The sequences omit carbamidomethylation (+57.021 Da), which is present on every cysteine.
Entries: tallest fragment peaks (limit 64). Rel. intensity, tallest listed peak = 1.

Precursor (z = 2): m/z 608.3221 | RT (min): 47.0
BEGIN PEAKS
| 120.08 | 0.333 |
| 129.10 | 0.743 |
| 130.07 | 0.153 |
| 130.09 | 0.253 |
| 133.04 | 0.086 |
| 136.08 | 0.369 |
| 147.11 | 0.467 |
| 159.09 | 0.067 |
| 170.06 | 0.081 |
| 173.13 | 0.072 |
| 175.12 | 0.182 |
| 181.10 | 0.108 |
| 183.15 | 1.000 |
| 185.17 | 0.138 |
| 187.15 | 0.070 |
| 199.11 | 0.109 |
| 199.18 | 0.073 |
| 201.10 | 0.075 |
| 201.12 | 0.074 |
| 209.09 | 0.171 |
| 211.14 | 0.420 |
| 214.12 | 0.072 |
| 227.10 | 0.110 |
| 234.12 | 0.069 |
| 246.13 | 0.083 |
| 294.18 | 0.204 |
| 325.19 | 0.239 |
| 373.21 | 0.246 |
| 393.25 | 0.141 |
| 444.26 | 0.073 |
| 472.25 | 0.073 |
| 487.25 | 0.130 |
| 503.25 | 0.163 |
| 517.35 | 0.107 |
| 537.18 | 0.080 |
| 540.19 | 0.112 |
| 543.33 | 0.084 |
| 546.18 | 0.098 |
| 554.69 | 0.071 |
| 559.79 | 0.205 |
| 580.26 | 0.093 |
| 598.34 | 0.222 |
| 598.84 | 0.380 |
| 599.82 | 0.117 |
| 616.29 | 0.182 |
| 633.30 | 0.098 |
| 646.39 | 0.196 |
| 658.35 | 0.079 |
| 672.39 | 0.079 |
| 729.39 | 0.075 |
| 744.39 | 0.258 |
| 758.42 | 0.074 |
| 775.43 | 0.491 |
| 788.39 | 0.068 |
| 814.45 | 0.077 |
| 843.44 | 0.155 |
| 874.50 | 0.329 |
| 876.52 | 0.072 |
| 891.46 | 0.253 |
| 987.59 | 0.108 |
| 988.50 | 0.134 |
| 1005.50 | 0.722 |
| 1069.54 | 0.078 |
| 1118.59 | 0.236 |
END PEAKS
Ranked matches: {"PLNFKENPEK": 0.99}
Theoretical neutral mass: 1214.6295 Da
Protein match: Antithrombin-III (serpinc1, A0A8P4GC31)
Organism: Dicentrarchus labrax
Neutral mass: 1214.630 Da
Residues whose order the peaks leave open: P8-E9
Annotation:
147.11: y1
373.21: y3
487.25: y4
616.29: y5
744.39: y6
891.46: y7
1005.50: y8
503.25: y8++
1118.59: y9
559.79: y9++
211.14: b2
325.19: b3
472.25: b4
729.39: b6
843.44: b7
1069.54: b9
129.10: y1-H2O
130.09: y1-NH3
183.15: a2
444.26: a4
199.11: PE-CO internal
209.09: PE-H2O internal
227.10: PE internal
120.08: F immonium

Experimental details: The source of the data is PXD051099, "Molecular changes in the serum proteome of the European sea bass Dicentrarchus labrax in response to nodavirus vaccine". Source species: Dicentrarchus labrax. The sample: material: blood serum. Digestion of the proteins employed trypsin. The mass spectrometer used for acquisition was Orbitrap Exploris 480.